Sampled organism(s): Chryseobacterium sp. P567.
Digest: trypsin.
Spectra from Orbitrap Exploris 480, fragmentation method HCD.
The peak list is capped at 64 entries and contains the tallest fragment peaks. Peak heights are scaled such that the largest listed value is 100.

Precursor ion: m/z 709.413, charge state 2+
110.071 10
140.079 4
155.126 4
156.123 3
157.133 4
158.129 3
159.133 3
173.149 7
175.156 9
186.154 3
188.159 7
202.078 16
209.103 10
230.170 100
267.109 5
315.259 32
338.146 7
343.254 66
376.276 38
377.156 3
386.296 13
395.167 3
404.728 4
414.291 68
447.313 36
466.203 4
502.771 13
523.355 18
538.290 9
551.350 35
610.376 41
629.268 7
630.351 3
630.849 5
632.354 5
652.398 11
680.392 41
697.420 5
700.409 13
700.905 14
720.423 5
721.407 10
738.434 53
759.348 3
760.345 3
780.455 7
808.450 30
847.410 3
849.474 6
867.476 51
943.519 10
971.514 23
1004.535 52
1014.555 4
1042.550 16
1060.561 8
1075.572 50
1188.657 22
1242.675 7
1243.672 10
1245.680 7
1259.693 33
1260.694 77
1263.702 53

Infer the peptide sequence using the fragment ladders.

The precursor at m/z 709.413, charge 2+, has a neutral mass of 1416.811 Da.

y series, C-terminal residue first, counted from water plus a proton (19.018):
y1 376.276: +357.258 = K(+229.16)
y2 447.313: +71.037 = A
y3 610.376: +163.063 = Y
y4 738.434: +128.058 = Q
y5 867.476: +129.042 = E
y6 1004.535: +137.059 = H
y7 1075.572: +71.037 = A
Beyond the last y ion, up to the whole peptide (MH+): 342.25 = L/I with the terminal +229.16

b series, read from the N-terminus, beginning at a proton (1.007):
b1 343.254: +342.247 = L/I with the terminal +229.16
b2 414.291: +71.037 = A
b3 551.350: +137.059 = H
b4 680.392: +129.042 = E
b5 808.450: +128.058 = Q
b6 971.514: +163.064 = Y
b7 1042.550: +71.036 = A
Between the last b ion and the whole peptide (MH+ - H2O): 357.26 = K(+229.16)

[TMT6plex]-LAHEQYAK[TMT6plex] is the matched peptide, and its calculated mass is 1416.813 Da. The masses do not tell L from I, so that choice is not read from the ladders.

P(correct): 99%
Peak labels:
mz,ion
110.071,imm H
209.103,internal-AH
230.170,intact tag
267.109,internal-HE
315.259,a1
338.146,internal-AHE
343.254,b1
376.276,y1
377.156,internal-HEQ-H2O
386.296,a2
395.167,internal-HEQ
404.728,b5^2
414.291,b2
447.313,y2
466.203,internal-AHEQ
502.771,y6^2
523.355,a3
538.290,y7^2
551.350,b3
610.376,y3
652.398,a4
680.392,b4
700.409,prec-H2O^2
700.905,prec-NH3^2
720.423,y4-H2O
721.407,y4-NH3
738.434,y4
780.455,a5
808.450,b5
867.476,y5
943.519,a6
971.514,b6
1004.535,y6
1014.555,a7
1042.550,b7
1075.572,y7